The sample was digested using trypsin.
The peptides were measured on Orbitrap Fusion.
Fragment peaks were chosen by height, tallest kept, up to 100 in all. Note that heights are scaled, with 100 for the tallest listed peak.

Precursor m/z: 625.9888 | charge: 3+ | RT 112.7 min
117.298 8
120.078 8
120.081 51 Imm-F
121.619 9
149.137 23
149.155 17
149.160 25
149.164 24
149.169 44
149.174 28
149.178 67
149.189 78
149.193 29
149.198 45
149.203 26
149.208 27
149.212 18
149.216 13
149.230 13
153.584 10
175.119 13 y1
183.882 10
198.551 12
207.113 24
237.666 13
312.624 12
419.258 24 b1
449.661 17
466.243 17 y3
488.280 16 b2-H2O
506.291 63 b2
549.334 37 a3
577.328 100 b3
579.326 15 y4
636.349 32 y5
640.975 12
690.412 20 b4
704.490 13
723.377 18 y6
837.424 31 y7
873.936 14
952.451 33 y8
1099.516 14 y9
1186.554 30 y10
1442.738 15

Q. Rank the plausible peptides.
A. [TMTpro]-NSAISFDNSGIQYR
Posterior probability: 99%
Other contenders: none in contention

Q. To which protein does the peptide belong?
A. Gamma-aminobutyric acid receptor subunit beta-3 (Gabrb3, P63080), residues 390 to 403.